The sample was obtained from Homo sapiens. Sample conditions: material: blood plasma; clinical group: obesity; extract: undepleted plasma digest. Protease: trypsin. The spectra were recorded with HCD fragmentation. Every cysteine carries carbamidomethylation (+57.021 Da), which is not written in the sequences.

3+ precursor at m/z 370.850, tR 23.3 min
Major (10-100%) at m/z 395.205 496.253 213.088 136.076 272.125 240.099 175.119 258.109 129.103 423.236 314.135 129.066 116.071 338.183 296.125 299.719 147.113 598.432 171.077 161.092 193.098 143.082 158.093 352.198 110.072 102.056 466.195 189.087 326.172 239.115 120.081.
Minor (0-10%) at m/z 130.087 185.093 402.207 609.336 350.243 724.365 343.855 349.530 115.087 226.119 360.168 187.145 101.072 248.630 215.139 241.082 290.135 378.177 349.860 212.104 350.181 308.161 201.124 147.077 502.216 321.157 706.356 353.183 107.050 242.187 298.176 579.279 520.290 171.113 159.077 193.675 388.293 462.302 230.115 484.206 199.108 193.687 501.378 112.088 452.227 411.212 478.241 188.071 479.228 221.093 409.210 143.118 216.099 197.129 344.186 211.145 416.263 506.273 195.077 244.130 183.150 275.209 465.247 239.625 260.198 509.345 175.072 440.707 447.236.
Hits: {"STTPDITGYR": 0.90}
Mods: none; Formula: C47H75N13O18; Monoisotopic mass: 1109.5353 Da; Intensity explained: 45%; Backbone bonds with an ion: 8 of 9; From protein: Fibronectin (FN1, P02751); Protein positions: 1198-1207; Organism: Homo sapiens; Neutral mass: 1109.528 Da; Order taken from the database: S1-T2
Fragment matches: 395.205 [y3]; 496.253 [y4]; 136.076 [Imm-Y]; 272.125 [b3-H2O]; 175.119 [y1]; 314.135 [TPD internal]; 338.183 [y2]; 296.125 [TPD-H2O internal]; 171.077 [b2-H2O]; 161.092 [a2]; 158.093 [y1-NH3]; 189.087 [b2]; 326.172 [PDI internal]; 402.207 [y7-H2O 2+]; 609.336 [y5]; 724.365 [y6]; 248.630 [y4 2+]; 290.135 [b3]; 378.177 [y3-NH3]; 308.161 [y8 3+]; 502.216 [b5]; 321.157 [y2-NH3]; 706.356 [y6-H2O]; 484.206 [b5-H2O]; 112.088 [Imm-R-NH3]; 411.212 [y7 2+]; 478.241 [y4-H2O]; 479.228 [y4-NH3]; 239.625 [y4-H2O 2+]